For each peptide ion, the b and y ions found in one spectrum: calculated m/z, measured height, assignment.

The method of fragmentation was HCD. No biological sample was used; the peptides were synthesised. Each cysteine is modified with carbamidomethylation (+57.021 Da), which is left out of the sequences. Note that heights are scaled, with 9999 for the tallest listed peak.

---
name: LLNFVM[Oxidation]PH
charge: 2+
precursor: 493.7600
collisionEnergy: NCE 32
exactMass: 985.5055
peak_list:
- [253.130, 9999, "y2"]
- [400.165, 5898, "y3"]
- [760.345, 5097, "y6"]
- [227.175, 3300, "b2"]
- [156.077, 3000, "y1"]
- [499.233, 2500, "y4"]
- [646.302, 1999, "y5"]
- [341.218, 1300, "b3"]
- [873.429, 700, "y7"]
- [488.287, 300, "b4"]

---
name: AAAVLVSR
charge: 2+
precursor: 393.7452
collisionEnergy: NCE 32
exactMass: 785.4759
peak_list:
- [474.303, 9999, "y4"]
- [175.119, 6699, "y1"]
- [644.409, 5898, "y6"]
- [143.081, 5800, "b2"]
- [573.372, 4699, "y5"]
- [361.219, 3601, "y3"]
- [214.119, 3501, "b3"]
- [262.151, 1300, "y2"]
- [715.446, 700, "y7"]
- [313.187, 400, "b4"]
- [237.655, 200, "y4++"]

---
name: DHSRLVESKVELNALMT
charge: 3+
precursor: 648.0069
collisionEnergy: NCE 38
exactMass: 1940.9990
peak_list:
- [120.066, 9999, "y1"]
- [253.093, 9398, "b2"]
- [251.106, 8798, "y2"]
- [837.421, 7699, "b7"]
- [708.379, 4799, "b6"]
- [924.453, 3999, "b8"]
- [640.833, 3701, "b11++"]
- [1052.548, 3100, "b9"]
- [789.915, 2800, "b14++"]
- [526.778, 2500, "b9++"]
- [576.312, 2400, "b10++"]
- [697.375, 2300, "b12++"]
- [609.310, 2099, "b5"]
- [754.397, 1800, "b13++"]
- [496.226, 1500, "b4"]
- [419.214, 1300, "b7++"]
- [667.355, 1300, "y12++"]
- [1151.617, 1300, "b10"]
- [354.693, 1200, "b6++"]
- [462.730, 1100, "b8++"]
- [662.354, 1100, "y6"]
- [1280.659, 1000, "b11"]
- [509.784, 900, "y9++"]
- [553.300, 900, "y10++"]
- [723.897, 800, "y13++"]
- [305.159, 600, "b5++"]

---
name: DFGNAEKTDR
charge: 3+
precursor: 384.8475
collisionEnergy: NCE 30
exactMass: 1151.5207
peak_list:
- [445.720, 9999, "y8++"]
- [391.194, 5776, "y3"]
- [519.289, 3803, "y4"]
- [175.119, 3662, "y1"]
- [360.188, 3239, "y6++"]
- [648.331, 2817, "y5"]
- [719.368, 2534, "y6"]
- [417.209, 2113, "y7++"]
- [290.146, 1127, "y2"]
- [260.148, 704, "y4++"]
- [263.103, 563, "b2"]
- [324.669, 423, "y5++"]

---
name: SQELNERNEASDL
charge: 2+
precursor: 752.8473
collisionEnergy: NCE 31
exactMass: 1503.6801
peak_list:
- [216.098, 9999, "b2"]
- [345.140, 6201, "b3"]
- [1289.597, 4499, "y11"]
- [247.129, 3899, "y2"]
- [1047.470, 3601, "y9"]
- [1171.534, 3401, "b10"]
- [1100.497, 2900, "b9"]
- [1160.554, 2600, "y10"]
- [132.102, 1500, "y1"]
- [804.385, 1500, "y7"]
- [933.427, 1500, "y8"]
- [334.161, 1300, "y3"]
- [458.225, 1200, "b4"]
- [1258.566, 1200, "b11"]
- [687.300, 1000, "b12++"]
- [857.411, 1000, "b7"]
- [550.752, 900, "b9++"]
- [586.271, 700, "b10++"]
- [1373.593, 700, "b12"]
- [572.267, 600, "b5"]
- [405.198, 500, "y4"]
- [971.454, 500, "b8"]

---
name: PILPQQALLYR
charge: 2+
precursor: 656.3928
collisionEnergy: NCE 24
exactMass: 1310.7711
peak_list:
- [988.557, 9999, "y8"]
- [211.144, 8100, "b2"]
- [324.228, 7597, "b3"]
- [551.324, 5297, "y9++"]
- [494.782, 4099, "y8++"]
- [1101.641, 2199, "y9"]
- [175.119, 400, "y1"]
- [451.266, 400, "y3"]
- [635.388, 400, "y5"]
- [338.182, 300, "y2"]
- [763.446, 300, "y6"]
- [564.350, 200, "y4"]
- [891.505, 200, "y7"]
- [1214.726, 200, "y10"]
- [421.281, 100, "b4"]
- [549.340, 100, "b5"]
- [607.866, 100, "y10++"]
- [677.398, 100, "b6"]
- [748.435, 100, "b7"]
- [861.519, 100, "b8"]
- [974.603, 100, "b9"]

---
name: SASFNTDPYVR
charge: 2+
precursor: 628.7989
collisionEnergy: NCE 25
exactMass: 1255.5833
peak_list:
- [534.303, 9999, "y4"]
- [864.421, 8998, "y7"]
- [750.378, 5297, "y6"]
- [649.330, 3798, "y5"]
- [159.076, 3300, "b2"]
- [246.108, 2900, "b3"]
- [1098.521, 2800, "y9"]
- [1011.489, 2600, "y8"]
- [549.764, 1800, "y9++"]
- [175.119, 1300, "y1"]
- [506.248, 900, "y8++"]
- [432.714, 600, "y7++"]
- [507.220, 600, "b5"]
- [723.294, 600, "b7"]
- [274.187, 400, "y2"]
- [393.177, 400, "b4"]
- [608.267, 400, "b6"]
- [437.251, 300, "y3"]
- [1082.479, 300, "b10"]
- [585.283, 200, "y10++"]

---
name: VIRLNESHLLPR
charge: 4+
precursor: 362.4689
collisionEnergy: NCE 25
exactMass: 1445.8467
peak_list:
- [449.933, 9999, "y11+++"]
- [412.239, 2700, "y10+++"]
- [498.340, 1700, "y4"]
- [385.256, 1100, "y3"]
- [272.172, 800, "y2"]
- [361.719, 800, "y6++"]
- [318.203, 600, "y5++"]
- [426.240, 300, "y7++"]
- [175.119, 200, "y1"]
- [475.264, 200, "b8++"]
- [635.399, 200, "y5"]
- [812.462, 100, "b7"]

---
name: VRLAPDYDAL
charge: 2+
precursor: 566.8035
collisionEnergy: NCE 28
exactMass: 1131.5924
peak_list:
- [930.468, 9999, "b8"]
- [652.378, 5097, "b6"]
- [440.298, 4599, "b4"]
- [1001.505, 3999, "b9"]
- [465.738, 2700, "b8++"]
- [132.102, 2300, "y1"]
- [203.139, 2199, "y2"]
- [815.441, 1800, "b7"]
- [408.224, 700, "b7++"]
- [501.256, 700, "b9++"]
- [693.309, 500, "y6"]
- [256.177, 400, "b2"]
- [318.166, 200, "y3"]
- [326.692, 200, "b6++"]
- [369.261, 200, "b3"]
- [269.179, 100, "b5++"]
- [537.351, 100, "b5"]

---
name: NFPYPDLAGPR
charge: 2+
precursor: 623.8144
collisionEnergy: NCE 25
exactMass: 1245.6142
peak_list:
- [985.510, 9999, "y9"]
- [493.259, 7597, "y9++"]
- [725.394, 5800, "y7"]
- [262.119, 1899, "b2"]
- [566.793, 800, "y10++"]
- [888.457, 800, "y8"]
- [363.201, 700, "y7++"]
- [359.171, 500, "b3"]
- [444.732, 300, "y8++"]
- [513.314, 300, "y5"]
- [329.193, 100, "y3"]
- [400.230, 100, "y4"]
- [628.341, 100, "y6"]

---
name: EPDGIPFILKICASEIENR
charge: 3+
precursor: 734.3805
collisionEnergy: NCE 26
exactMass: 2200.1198
peak_list:
- [845.453, 9999, "y14++"]
- [512.235, 400, "b5"]
- [978.431, 400, "y8"]
- [666.851, 300, "y11++"]
- [723.393, 300, "y12++"]
- [1091.515, 300, "y9"]
- [610.309, 200, "y10++"]
- [747.363, 200, "y6"]
- [796.927, 200, "y13++"]
- [818.400, 200, "y7"]
- [289.162, 100, "y2"]
- [531.289, 100, "y4"]
- [988.019, 100, "y17++"]
- [1219.610, 100, "y10"]

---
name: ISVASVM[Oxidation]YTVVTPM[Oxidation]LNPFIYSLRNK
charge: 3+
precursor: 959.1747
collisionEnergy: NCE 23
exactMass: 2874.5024
peak_list:
- [1160.097, 9999, "y19++"]
- [804.932, 8334, "y13++"]
- [855.456, 8334, "y14++"]
- [904.990, 8334, "y15++"]
- [1005.048, 8334, "y17++"]
- [1086.580, 8334, "y18++"]
- [371.229, 6664, "b4"]
- [1253.148, 6664, "y21++"]
- [201.123, 5000, "b2"]
- [300.192, 5000, "b3"]
- [1137.641, 5000, "y9"]
- [1209.632, 5000, "y20++"]
- [1288.666, 5000, "y22++"]
- [569.324, 3332, "y9++"]
- [780.436, 3332, "y6"]
- [867.428, 3332, "b8"]
- [458.261, 1666, "b5"]
- [626.346, 1666, "y10++"]
- [704.365, 1666, "b7"]
- [1251.684, 1666, "y10"]
- [1608.857, 1666, "y13"]